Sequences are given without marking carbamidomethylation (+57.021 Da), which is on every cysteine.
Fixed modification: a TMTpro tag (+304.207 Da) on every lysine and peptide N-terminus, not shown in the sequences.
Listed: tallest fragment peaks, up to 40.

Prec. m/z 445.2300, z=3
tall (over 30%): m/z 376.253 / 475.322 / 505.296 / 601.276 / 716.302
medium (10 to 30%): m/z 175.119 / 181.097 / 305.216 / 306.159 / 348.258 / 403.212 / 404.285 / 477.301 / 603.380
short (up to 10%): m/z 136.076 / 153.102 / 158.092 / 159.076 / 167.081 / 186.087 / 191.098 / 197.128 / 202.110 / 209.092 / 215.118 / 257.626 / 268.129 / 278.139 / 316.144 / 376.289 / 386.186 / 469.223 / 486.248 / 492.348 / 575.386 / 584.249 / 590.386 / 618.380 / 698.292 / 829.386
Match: AELDDT(-h2o)PMR
Probability: 0.85
Other candidates: something else (0.15)
Molecular formula: C50[13C]7H93N13[15N]2O19S
Theoretical neutral mass: 1332.6668 Da
Mass error: +1.0 ppm
Explained intensity: 73%
Taxon: Homo sapiens
Observed mass: 1332.668 Da
Fragment matches: int(T(-h2o)P-CO) at 153.10; y1-NH3 at 158.09; y1 at 175.12; int(T(-h2o)P) at 181.10; y3 2+ at 202.11; whole tag at 305.22; y2 at 306.16; a1 at 348.26; b1 at 376.25; y3-NH3 at 386.19; y3 at 403.21; y4-NH3 at 469.22; a2 at 477.30; y4 at 486.25; b2 at 505.30; y5-NH3 at 584.25; a3 at 590.39; y5 at 601.28; b3 at 618.38; y6-H2O at 698.29; y6 at 716.30; y7 at 829.39

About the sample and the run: Organism(s): Homo sapiens. Conditions of this sample: material: cells. Digest: trypsin. For these spectra the fragmentation method was HCD.